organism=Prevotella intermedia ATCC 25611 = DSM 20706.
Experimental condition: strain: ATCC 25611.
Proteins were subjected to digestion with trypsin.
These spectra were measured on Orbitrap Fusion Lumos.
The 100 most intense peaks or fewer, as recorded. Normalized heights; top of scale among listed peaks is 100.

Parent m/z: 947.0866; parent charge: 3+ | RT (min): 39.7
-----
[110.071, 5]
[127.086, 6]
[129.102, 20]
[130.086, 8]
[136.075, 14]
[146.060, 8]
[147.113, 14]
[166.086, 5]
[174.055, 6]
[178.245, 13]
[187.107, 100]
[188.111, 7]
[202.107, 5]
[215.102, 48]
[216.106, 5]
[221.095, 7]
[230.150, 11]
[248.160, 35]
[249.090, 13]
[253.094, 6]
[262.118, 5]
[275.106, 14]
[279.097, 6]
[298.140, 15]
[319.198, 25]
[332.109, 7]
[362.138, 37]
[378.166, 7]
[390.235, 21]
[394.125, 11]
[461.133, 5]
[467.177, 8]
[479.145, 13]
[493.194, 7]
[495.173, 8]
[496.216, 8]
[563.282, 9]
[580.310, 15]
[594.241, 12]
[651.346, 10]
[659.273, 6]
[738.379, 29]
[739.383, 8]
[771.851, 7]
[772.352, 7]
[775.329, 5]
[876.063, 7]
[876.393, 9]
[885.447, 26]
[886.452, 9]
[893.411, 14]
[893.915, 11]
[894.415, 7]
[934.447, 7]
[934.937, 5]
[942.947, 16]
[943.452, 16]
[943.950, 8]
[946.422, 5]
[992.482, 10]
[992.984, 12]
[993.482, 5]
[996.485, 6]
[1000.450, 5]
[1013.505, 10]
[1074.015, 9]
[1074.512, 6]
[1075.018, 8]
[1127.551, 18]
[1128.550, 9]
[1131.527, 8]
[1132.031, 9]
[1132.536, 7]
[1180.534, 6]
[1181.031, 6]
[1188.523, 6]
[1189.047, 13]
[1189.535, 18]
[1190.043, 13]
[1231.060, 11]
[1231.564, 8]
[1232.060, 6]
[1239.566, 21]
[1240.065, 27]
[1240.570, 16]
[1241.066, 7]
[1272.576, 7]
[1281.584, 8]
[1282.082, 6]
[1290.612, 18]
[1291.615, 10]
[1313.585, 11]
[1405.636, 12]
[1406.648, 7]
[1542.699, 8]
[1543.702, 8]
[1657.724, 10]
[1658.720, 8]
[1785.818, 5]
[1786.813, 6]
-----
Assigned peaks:
y1 +K	147.113
y2 +T	248.160
y3 +A	319.198
y4 +A	390.235
y5 +W[Trp->Kynurenin]	580.310
y6 +A	651.346
y7 +S	738.379
y8 +F	885.447
y9 +Q	1013.505
y10 +N	1127.551
y11 +Y	1290.612
y12 +D	1405.636
y13 +H	1542.699
y13^2	771.851
y14 +D	1657.724
y15 +K	1785.818
y15^2	893.411
y16^2 +V	942.947
y17^2 +V	992.482
y18^2 +Y	1074.015
y19^2 +D	1131.527
y20^2 +D	1189.047
y21^2 +T	1239.566
b2 +DV	215.102
b3 +M[Oxidation]	362.138
b13^2	775.329
y1-18	129.102
y1-17	130.086
y2-18	230.150
y5-17	563.282
y9-17	996.485
y20-17^2	1180.534
y21-17^2	1231.060
b3-64	298.140
a2	187.107
internal M[Oxidation]T-28	221.095
internal M[Oxidation]T	249.090
internal DH	253.094
internal AW[Trp->Kynurenin]	262.118
internal DY	279.097
internal TDD	332.109
internal DYV	378.166
internal DDY	394.125
internal M[Oxidation]TDD	479.145
internal DDYV	493.194
internal TDDY	495.173
internal KDHD	496.216
imm(H)	110.071
imm(Y)	136.075
a2 iso1	188.111
b2 iso1	216.106
y7 iso1	739.383
y13^2 iso1	772.352
y8 iso1	886.452
y15^2 iso1	893.915
y15^2 iso2	894.415
y16^2 iso1	943.452
y16^2 iso2	943.950
y17^2 iso1	992.984
y17^2 iso2	993.482
y18^2 iso1	1074.512
y18^2 iso2	1075.018
y10 iso1	1128.550
y19^2 iso1	1132.031
y19^2 iso2	1132.536
y20-17^2 iso1	1181.031
y21-17^2 iso1	1231.564
y21-17^2 iso2	1232.060
y21^2 iso1	1240.065
y21^2 iso2	1240.570
y21^2 iso3	1241.066
y11 iso1	1291.615
y12 iso1	1406.648
y13 iso1	1543.702
y14 iso1	1658.720
y15 iso1	1786.813
Top candidate: DVM[Oxidation]TDDYVVKDHDYNQFSAW[Trp->Kynurenin]AATK
ID confidence: 90%
Close rivals: none close
Calculated monoisotopic mass: 2838.2443 Da | Precursor error: -2.2 ppm | Protein: RagB/SusD family nutrient uptake outer membrane protein (CUB97_06185, A0A2M8M9H4) | Species: Prevotella intermedia | Order not shown by the fragments: D1-V2